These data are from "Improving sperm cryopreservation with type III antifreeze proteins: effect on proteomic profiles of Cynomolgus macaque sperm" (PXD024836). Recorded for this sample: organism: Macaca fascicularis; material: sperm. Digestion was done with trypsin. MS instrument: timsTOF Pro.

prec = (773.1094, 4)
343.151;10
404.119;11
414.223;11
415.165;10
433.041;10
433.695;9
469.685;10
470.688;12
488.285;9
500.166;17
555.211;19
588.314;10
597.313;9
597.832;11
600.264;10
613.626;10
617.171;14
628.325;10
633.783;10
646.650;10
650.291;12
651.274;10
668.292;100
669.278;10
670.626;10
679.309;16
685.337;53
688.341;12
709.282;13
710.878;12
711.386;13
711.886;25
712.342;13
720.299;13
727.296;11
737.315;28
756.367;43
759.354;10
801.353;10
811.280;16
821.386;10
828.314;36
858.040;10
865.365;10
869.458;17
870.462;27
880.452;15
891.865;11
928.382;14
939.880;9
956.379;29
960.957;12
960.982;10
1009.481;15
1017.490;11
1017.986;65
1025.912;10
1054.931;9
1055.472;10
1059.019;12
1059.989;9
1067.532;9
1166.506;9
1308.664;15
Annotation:
- b6, 668.292
- y18²⁺, 1017.986
- y6, 685.337
- b7, 828.314
- b8, 956.379
- b5, 555.211
- y8, 869.458
- y16²⁺, 880.452
- a8, 928.382
- y13²⁺ iso1, 711.386
- y13²⁺, 710.878
- b15²⁺, 891.865
- b8-H2O²⁺, 469.685
- b16-H2O²⁺, 939.880
Call: SHSENLC[+57.0215]QVDC[+57.0215]Q[-17.0265]DLLNPNLLAGIHC[+57.0215]AK
Match probability: 0.35
Alternative assignments: other (0.65)